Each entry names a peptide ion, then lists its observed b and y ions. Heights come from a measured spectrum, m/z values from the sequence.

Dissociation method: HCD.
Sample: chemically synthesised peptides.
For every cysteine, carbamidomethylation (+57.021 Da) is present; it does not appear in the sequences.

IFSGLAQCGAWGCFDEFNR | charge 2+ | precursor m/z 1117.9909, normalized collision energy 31
<pre>
(1717.685,8) = y(14)
(1646.647,10) = y(13)
(1518.589,32) = y(12)
(1358.558,46) = y(11)
(1301.537,15) = y(10)
(1230.500,64) = y(9)
(1191.562,4) = b(11)
(1061.449,1) = y(18)(2+)
(1044.420,100) = y(8)
(1005.482,6) = b(10)
(987.399,20) = y(7)
(934.445,3) = b(9)
(877.424,7) = b(8)
(827.368,24) = y(6)
(823.827,2) = y(13)(2+)
(717.393,9) = b(7)
(680.300,22) = y(5)
(589.334,12) = b(6)
(565.273,44) = y(4)
(518.297,13) = b(5)
(436.230,27) = y(3)
(405.213,28) = b(4)
(348.192,5) = b(3)
(289.162,18) = y(2)
(261.160,19) = b(2)
(175.119,14) = y(1)
</pre>

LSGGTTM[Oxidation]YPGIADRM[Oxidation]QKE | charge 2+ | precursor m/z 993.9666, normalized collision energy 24
<pre>
(1323.636,27) = y(11)
(1280.583,13) = b(13)
(1165.556,7) = b(12)
(1160.573,100) = y(10)
(1094.519,20) = b(11)
(1063.520,7) = y(9)
(937.425,40) = y(17)(2+)
(920.440,80) = b(17)(2+)
(893.909,80) = y(16)(2+)
(893.415,33) = y(7)
(865.398,20) = y(15)(2+)
(856.393,13) = b(16)(2+)
(836.887,13) = y(14)(2+)
(827.360,47) = b(8)
(822.377,20) = y(6)
(786.363,27) = y(13)(2+)
(707.350,53) = y(5)
(664.297,20) = b(7)
(276.155,20) = y(2)
</pre>

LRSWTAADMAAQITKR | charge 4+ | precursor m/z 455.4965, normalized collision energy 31
<pre>
(1033.546,7) = y(9)
(918.519,10) = y(8)
(901.453,10) = b(8)
(787.478,64) = y(7)
(786.426,7) = b(7)
(716.441,80) = y(6)
(715.389,49) = b(6)
(645.404,57) = y(5)
(644.352,52) = b(5)
(638.838,3) = y(12)(2+)
(588.314,44) = y(11)(2+)
(552.795,100) = y(10)(2+)
(543.304,37) = b(4)
(517.346,49) = y(4)
(517.277,97) = y(9)(2+)
(459.763,90) = y(8)(2+)
(404.262,47) = y(3)
(394.243,93) = y(7)(2+)
(393.716,2) = b(7)(2+)
(358.724,44) = y(6)(2+)
(358.198,5) = b(6)(2+)
(357.224,8) = b(3)
(323.206,11) = y(5)(2+)
(322.679,7) = b(5)(2+)
(306.845,1) = y(8)(3+)
(303.214,12) = y(2)
(272.156,5) = b(4)(2+)
(270.192,9) = b(2)
(175.119,34) = y(1)
</pre>

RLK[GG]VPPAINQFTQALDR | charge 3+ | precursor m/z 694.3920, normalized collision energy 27
<pre>
(1373.717,3) = y(12)
(1276.664,4) = y(11)
(1231.727,4) = b(10)
(1205.627,7) = y(10)
(1092.543,49) = y(9)
(989.625,50) = b(8)
(978.500,37) = y(8)
(876.541,60) = b(7)
(850.442,88) = y(7)
(839.973,7) = b(14)(2+)
(740.425,9) = b(12)(2+)
(735.889,38) = y(13)(2+)
(708.452,4) = b(5)
(703.373,100) = y(6)
(689.901,28) = b(11)(2+)
(638.836,2) = y(11)(2+)
(616.367,50) = b(10)(2+)
(611.399,60) = b(4)
(603.317,10) = y(10)(2+)
(602.326,27) = y(5)
(552.338,35) = b(9)(2+)
(546.775,11) = y(9)(2+)
(512.330,4) = b(3)
(495.316,57) = b(8)(2+)
(489.754,2) = y(8)(2+)
(474.267,27) = y(4)
(438.774,57) = b(7)(2+)
(425.725,3) = y(7)(2+)
(403.256,13) = b(6)(2+)
(354.729,22) = b(5)(2+)
(352.190,2) = y(6)(2+)
(290.146,13) = y(2)
(270.192,1) = b(2)
(175.119,12) = y(1)
</pre>

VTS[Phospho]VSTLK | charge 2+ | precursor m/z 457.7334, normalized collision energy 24
<pre>
(815.391,70) = y(7)
(714.343,100) = y(6)
(547.345,17) = y(5)
(448.277,26) = y(4)
(408.199,56) = y(7)(2+)
(368.122,7) = b(3)
(361.245,7) = y(3)
(260.197,7) = y(2)
(201.123,52) = b(2)
(147.113,44) = y(1)
</pre>

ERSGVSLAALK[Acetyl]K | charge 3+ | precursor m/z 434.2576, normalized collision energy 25
<pre>
(800.426,16) = b(8)
(772.493,5) = y(7)
(729.389,35) = b(7)
(616.305,56) = b(6)
(572.377,100) = y(5)
(529.273,25) = b(5)
(501.340,76) = y(4)
(430.302,45) = y(3)
(400.717,7) = b(8)(2+)
(365.198,7) = b(7)(2+)
(317.218,39) = y(2)
(308.656,7) = b(6)(2+)
(286.692,6) = y(5)(2+)
(147.113,30) = y(1)
</pre>

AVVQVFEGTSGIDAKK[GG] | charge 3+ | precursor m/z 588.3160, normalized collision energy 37
<pre>
(1119.564,7) = y(10)
(990.521,35) = y(9)
(933.500,12) = y(8)
(832.452,38) = y(7)
(745.420,59) = y(6)
(688.399,24) = y(5)
(575.315,100) = y(4)
(497.308,14) = b(5)
(460.288,62) = y(3)
(398.240,21) = b(4)
(389.251,65) = y(2)
(270.181,25) = b(3)
(261.156,61) = y(1)
(171.113,89) = b(2)
</pre>

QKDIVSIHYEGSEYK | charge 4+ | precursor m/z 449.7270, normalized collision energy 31
<pre>
(1012.437,16) = y(8)
(875.378,47) = y(7)
(770.370,1) = y(13)(2+)
(712.315,19) = y(6)
(656.314,13) = y(11)(2+)
(606.780,65) = y(10)(2+)
(583.272,15) = y(5)
(563.264,8) = y(9)(2+)
(526.251,3) = y(4)
(506.722,100) = y(8)(2+)
(485.272,18) = b(4)
(372.188,18) = b(3)
(310.176,35) = y(2)
(257.161,1) = b(2)
(147.113,21) = y(1)
</pre>

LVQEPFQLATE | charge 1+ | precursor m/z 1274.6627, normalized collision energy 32
<pre>
(1026.562,12) = b(9)
(955.525,46) = b(8)
(934.452,8) = y(8)
(842.441,49) = b(7)
(805.409,100) = y(7)
(714.382,20) = b(6)
(567.314,16) = b(5)
(561.288,16) = y(5)
(470.261,67) = b(4)
(433.229,7) = y(4)
(341.218,65) = b(3)
(249.108,11) = y(2)
(213.160,18) = b(2)
</pre>

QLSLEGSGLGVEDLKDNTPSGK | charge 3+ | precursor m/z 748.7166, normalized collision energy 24
<pre>
(1359.675,3) = y(13)
(1203.585,4) = y(11)
(1074.543,1) = y(10)
(1058.542,4) = y(21)(2+)
(1002.000,70) = y(20)(2+)
(958.484,15) = y(19)(2+)
(901.942,54) = y(18)(2+)
(846.432,3) = y(8)
(837.421,100) = y(17)(2+)
(808.910,13) = y(16)(2+)
(765.394,18) = y(15)(2+)
(736.883,3) = y(14)(2+)
(718.337,4) = y(7)
(680.341,10) = y(13)(2+)
(651.830,1) = y(12)(2+)
(603.310,3) = y(6)
(602.296,4) = y(11)(2+)
(571.309,3) = b(5)
(537.775,1) = y(10)(2+)
(480.261,4) = y(9)(2+)
(388.219,6) = y(4)
(329.182,6) = b(3)
(242.150,23) = b(2)
</pre>

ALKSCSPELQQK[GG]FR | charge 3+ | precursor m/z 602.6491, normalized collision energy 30
<pre>
(1493.717,5) = y(11)
(1159.622,7) = y(8)
(1062.569,7) = y(7)
(986.498,21) = b(9)
(933.526,32) = y(6)
(873.413,54) = b(8)
(820.442,75) = y(5)
(811.409,28) = y(12)(2+)
(747.362,4) = y(11)(2+)
(692.384,100) = y(4)
(647.318,37) = b(6)
(623.831,8) = y(9)(2+)
(580.315,24) = y(8)(2+)
(564.325,48) = y(3)
(560.286,7) = b(5)
(493.752,5) = b(9)(2+)
(467.267,10) = y(6)(2+)
(437.210,12) = b(8)(2+)
(410.725,7) = y(5)(2+)
(400.255,6) = b(4)
(372.689,7) = b(7)(2+)
(324.163,4) = b(6)(2+)
(322.187,28) = y(2)
(313.223,4) = b(3)
(185.128,8) = b(2)
(175.119,20) = y(1)
</pre>